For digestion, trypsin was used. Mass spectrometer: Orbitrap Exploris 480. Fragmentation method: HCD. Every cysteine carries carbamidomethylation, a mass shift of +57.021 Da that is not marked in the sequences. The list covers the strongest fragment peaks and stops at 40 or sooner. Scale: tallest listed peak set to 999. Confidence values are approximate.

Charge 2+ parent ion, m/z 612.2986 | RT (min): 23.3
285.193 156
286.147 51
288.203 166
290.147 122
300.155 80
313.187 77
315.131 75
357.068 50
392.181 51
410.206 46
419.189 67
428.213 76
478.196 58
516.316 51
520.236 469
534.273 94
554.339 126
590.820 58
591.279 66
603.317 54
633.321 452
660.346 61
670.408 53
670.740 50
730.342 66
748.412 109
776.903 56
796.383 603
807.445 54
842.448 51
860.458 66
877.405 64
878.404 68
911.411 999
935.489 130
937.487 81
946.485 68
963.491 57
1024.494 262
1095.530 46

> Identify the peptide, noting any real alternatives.
#1 AGALDYITEDR (confidence 0.99)

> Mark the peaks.
* 285.193 = a4
* 290.147 = y2
* 300.155 = internal ALD
* 313.187 = b4
* 392.181 = internal LDY
* 410.206 = b5-H2O
* 419.189 = y3
* 428.213 = b5
* 520.236 = y4
* 591.279 = b6
* 633.321 = y5
* 796.383 = y6
* 911.411 = y7
* 1024.494 = y8
* 1095.530 = y9

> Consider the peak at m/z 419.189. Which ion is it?
m/z 419.189 is identified as y3, representing the last 3 residues (EDR), charge 1+.

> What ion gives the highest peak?
The peak at m/z 911.411 comes from y7, that is, the last 7 residues (DYITEDR), charge 1+.

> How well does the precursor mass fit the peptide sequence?
The calculated value is m/z 612.2988, and the resulting error is -0.3 ppm.

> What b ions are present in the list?
b4, b5 and b6.